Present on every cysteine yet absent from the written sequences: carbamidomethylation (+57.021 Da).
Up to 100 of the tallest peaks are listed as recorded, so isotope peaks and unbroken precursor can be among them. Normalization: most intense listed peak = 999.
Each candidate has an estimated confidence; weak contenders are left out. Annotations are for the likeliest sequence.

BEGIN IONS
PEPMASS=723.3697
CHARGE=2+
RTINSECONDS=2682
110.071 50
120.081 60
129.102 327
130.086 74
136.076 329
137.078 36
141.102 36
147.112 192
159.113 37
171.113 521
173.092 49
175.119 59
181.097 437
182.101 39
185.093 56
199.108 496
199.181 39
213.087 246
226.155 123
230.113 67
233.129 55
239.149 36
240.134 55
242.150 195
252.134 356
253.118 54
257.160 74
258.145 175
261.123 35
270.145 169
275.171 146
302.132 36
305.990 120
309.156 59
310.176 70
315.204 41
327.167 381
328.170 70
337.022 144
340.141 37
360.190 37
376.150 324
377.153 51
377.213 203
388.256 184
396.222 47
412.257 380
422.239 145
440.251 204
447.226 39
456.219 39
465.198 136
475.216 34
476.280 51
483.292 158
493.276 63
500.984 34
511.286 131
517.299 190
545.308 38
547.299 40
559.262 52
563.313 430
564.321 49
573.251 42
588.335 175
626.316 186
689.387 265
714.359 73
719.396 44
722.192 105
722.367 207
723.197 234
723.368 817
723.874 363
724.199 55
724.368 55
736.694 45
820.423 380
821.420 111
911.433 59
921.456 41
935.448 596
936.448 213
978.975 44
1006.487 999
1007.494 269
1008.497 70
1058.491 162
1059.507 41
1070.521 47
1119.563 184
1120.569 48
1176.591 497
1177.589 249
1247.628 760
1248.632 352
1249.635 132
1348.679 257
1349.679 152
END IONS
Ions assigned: y1 +K at 147.112, y2 +Q at 275.171, y3 +L at 388.256, y4 +E at 517.299, y5 +A at 588.335, y6 +T at 689.387, y7 +M at 820.423, y8 +D at 935.448, y9 +A at 1006.487, y10 +L at 1119.563, y11 +G at 1176.591, y12 +A at 1247.628, y13 +T at 1348.679, b2 +PT at 199.108, b3 +A at 270.145, b4 +G at 327.167, b5 +L at 440.251, b6 +A at 511.286, b7 +D at 626.316, b11 at 1058.491, y1-H2O at 129.102, y1-NH3 at 130.086, y2-H2O at 257.160, y2-NH3 at 258.145, b2-H2O at 181.097, b3-H2O at 252.134, b4-H2O at 309.156, b5-H2O at 422.239, b6-H2O at 493.276, b10-H2O at 911.433, a2 at 171.113, a3 at 242.150, a5 at 412.257, a6 at 483.292, parent-H2O 2+ at 714.359, parent 2+ at 723.368, internal TA at 173.092, internal TAG at 230.113, b2-H2O isotope at 182.101, b4 isotope at 328.170, parent 2+ isotope at 723.874, y7 isotope at 821.420, y8 isotope at 936.448, y9 isotope at 1007.494, y9 2nd isotope at 1008.497, y10 isotope at 1120.569, y11 isotope at 1177.589, y12 isotope at 1248.632, y12 2nd isotope at 1249.635, y13 isotope at 1349.679
Match: PTAGLADMTAELQK
Assignment confidence: 99%
Other contenders: nothing close
Modifications: none
Elemental formula: C61H104N16O22S
Error: +1.2 ppm
Bond coverage: 13 of 13
From protein: Signal-transducing adaptor protein 2 (STAP2, Q9UGK3)

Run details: Taxon: Homo sapiens. Which fragmentation method? HCD.